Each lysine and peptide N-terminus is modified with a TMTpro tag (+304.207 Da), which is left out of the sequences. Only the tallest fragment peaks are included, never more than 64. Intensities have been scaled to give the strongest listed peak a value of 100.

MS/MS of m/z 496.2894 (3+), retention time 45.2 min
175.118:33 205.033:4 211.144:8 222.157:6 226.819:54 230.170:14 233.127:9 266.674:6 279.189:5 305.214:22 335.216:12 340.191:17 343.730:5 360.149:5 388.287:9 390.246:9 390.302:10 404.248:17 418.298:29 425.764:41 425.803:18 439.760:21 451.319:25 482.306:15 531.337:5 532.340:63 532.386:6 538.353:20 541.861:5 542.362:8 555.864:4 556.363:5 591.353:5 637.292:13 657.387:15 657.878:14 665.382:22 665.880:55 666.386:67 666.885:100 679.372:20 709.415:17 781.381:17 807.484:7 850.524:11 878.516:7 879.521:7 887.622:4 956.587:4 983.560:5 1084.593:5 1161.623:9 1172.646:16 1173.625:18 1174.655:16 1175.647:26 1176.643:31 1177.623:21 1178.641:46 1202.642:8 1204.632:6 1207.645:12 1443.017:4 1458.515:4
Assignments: 451.319: y1 +K, 538.353: y2 +S, 709.415: y4 +GN, 418.298: b1 +I, 532.340: b2 +N, 679.372: b3 +M[+15.9949], 390.302: a1, 305.214: whole tag
Leading candidate: INM[+15.9949]VGNSK
Estimated confidence: almost certain, 99%
Modified residues: oxidation on M3
Elemental formula: C51[13C]14H113N13[15N]4O19S
Calculated monoisotopic mass: 1485.8470 Da
Precursor error: -0.5 ppm
Explained intensity: 18%
Backbone bonds with an ion: 6 of 7
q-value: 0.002
Source protein: Outer membrane protein assembly factor BamA (Bd1493, Q6MMX9)
Protein's organism: Bdellovibrio bacteriovorus
Measured neutral mass: 1485.846 Da

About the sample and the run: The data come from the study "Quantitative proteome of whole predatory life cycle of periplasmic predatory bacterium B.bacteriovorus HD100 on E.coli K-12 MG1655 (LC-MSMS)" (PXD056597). Species sampled: Bdellovibrio bacteriovorus HD100. The sample: strain: HD100 and K-12 MG1655; material: cell pellet; genotype: wild type; medium: Ca/HEPES buffer. The digesting enzyme was trypsin. The instrument in this experiment was Orbitrap Fusion Lumos.